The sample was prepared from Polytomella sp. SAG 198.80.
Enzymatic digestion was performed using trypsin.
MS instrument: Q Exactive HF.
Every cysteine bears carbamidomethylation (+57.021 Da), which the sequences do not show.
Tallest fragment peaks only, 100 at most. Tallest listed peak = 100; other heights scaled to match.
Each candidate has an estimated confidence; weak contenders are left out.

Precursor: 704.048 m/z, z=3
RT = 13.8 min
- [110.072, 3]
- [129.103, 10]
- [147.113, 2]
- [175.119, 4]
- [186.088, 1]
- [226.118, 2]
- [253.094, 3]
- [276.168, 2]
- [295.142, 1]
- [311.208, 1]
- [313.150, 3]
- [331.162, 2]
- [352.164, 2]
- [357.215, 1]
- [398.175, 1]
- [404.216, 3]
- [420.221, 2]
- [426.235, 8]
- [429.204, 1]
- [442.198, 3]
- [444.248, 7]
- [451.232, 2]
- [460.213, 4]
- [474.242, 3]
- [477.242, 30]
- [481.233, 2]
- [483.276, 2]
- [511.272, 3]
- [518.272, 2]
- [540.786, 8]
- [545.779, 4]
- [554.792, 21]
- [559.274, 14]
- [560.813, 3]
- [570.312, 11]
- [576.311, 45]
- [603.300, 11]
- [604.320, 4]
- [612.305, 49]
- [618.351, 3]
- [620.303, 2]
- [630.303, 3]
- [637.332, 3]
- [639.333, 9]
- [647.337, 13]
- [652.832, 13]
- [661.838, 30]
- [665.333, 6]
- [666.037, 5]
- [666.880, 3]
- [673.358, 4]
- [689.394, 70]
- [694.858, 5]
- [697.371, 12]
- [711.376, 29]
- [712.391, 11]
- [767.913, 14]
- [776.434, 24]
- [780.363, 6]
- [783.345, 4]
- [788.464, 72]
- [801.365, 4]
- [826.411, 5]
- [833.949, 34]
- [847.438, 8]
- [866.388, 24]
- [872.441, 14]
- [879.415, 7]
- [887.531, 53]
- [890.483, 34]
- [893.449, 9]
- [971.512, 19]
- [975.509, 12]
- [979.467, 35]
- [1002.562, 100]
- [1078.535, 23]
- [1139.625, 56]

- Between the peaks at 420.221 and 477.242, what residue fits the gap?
  Gap: 57.021 | Match: glycine (G) | Residue mass: 57.021

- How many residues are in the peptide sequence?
  20 amino acid residues.

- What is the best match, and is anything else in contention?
  DSKLDKGQVHDVVLVGGSTR
Confidence in the match: 0.99
Lower-ranked matches: none in contention

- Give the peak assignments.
  immonium H = 110.072, y1 = 175.119, internal-GQ = 186.088, internal-HD = 253.094, y2 = 276.168, b3-H2O = 313.150, b3 = 331.162, internal-VHD = 352.164, internal-KLD = 357.215, y4 = 420.221, b4-H2O = 426.235, b4 = 444.248, internal-VHDV = 451.232, y5-NH3 = 460.213, y5 = 477.242, b10++ = 554.792, b5 = 559.274, y11++ = 570.312, y6 = 576.311, b11-H2O++ = 603.300, b11++ = 612.305, b12-H2O++ = 652.832, b12++ = 661.838, y7 = 689.394, b13++ = 711.376, y14++ = 712.391, b14++ = 767.913, y15++ = 776.434, y8 = 788.464, y16++ = 833.949, b8 = 872.441, y9 = 887.531, y17++ = 890.483, b9 = 971.512, y10 = 1002.562, y11 = 1139.625

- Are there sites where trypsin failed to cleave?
  2 found, after K3 and K6.

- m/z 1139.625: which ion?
  It is y11 at m/z 1139.625: the last 11 residues (HDVVLVGGSTR), charge 1+.

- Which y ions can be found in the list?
  y1, y2, y4, y5, y6, y7, y8, y9, y10, y11, y14, y15, y16 and y17.